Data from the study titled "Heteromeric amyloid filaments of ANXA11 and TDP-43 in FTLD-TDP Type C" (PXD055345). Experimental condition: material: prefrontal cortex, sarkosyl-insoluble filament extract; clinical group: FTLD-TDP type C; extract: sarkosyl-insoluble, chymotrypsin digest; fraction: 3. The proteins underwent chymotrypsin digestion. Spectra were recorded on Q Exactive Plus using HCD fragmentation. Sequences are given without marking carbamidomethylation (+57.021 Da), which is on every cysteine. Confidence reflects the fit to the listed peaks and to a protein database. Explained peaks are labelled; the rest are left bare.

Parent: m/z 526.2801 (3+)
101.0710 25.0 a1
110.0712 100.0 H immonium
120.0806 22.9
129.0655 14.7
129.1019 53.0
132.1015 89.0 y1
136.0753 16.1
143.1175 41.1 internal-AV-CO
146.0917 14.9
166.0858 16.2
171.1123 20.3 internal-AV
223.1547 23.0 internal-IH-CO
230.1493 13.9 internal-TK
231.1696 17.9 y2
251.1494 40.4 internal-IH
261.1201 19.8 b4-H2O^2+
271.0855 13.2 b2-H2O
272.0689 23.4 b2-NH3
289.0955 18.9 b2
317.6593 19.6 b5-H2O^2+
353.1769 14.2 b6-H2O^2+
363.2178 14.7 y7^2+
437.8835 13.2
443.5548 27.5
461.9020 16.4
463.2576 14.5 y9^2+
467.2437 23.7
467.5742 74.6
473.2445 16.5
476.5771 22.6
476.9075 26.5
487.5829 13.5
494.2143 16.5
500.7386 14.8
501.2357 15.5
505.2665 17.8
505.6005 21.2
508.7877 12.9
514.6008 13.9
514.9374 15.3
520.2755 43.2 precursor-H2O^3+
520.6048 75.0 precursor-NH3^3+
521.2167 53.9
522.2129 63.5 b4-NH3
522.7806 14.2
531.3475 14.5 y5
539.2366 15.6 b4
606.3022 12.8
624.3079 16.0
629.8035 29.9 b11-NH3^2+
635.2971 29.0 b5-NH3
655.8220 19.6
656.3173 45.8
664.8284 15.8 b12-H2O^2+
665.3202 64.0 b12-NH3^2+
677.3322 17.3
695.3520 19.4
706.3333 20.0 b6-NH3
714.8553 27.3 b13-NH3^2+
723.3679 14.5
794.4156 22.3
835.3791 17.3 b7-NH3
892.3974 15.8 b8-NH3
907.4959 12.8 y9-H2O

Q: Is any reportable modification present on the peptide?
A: No modification to report.

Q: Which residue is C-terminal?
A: Leucine or isoleucine, symbol L/I.

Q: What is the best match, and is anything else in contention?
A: QCIHIAEGHTKAVL 0.99

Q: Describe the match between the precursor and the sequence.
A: The calculated value is m/z 526.2803, and the resulting error is -0.4 ppm.

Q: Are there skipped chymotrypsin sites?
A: None.

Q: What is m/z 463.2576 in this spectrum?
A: The ion observed at m/z 463.2576 is y9^2+. It represents the last 9 residues (AEGHTKAVL), charge 2+.

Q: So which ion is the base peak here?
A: For m/z 110.0712, the assignment is H immonium: the immonium ion of histidine.